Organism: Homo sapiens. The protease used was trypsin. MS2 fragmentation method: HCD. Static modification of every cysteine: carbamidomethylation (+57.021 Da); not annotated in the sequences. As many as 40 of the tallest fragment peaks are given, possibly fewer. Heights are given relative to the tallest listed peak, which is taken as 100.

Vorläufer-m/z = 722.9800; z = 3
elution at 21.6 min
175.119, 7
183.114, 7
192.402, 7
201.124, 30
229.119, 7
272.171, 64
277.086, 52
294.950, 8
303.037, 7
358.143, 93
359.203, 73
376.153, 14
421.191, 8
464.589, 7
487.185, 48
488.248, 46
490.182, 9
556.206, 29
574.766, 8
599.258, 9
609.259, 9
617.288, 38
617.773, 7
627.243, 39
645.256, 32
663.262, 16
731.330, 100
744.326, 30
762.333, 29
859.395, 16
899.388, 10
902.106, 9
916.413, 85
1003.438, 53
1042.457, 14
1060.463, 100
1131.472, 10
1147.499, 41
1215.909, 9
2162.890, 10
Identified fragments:
175.119  y1
272.171  y2
359.203  y3
488.248  y4
617.288  y5
731.330  y6
859.395  y7
916.413  y8
1003.438  y9
1060.463  y10
1147.499  y11
617.773  y12^2+
229.119  b2
376.153  b3
663.262  b6
762.333  b7
421.191  y7-18^2+
899.388  y8-17
1042.457  y10-18
609.259  y12-17^2+
358.143  b3-18
487.185  b4-18
645.256  b6-18
744.326  b7-18
201.124  a2
277.086  internal M[Oxidation]E
Candidate peptides:
- EVM[Oxidation]ESAVGNSSGSGQNEESPR: 99%
Chemical formula: C83H135N27O39S | Calculated mass: 2165.9131 Da | Error: +2.3 ppm | Matched intensity: 86% | Cleavages seen: 16 of 20 | Source protein: F-box only protein 28 (FBXO28, Q9NVF7) | Taxon: Homo sapiens | Precursor neutral mass: 2165.918 Da | Order not shown by the fragments: E1-V2, E4-A6, G8-N9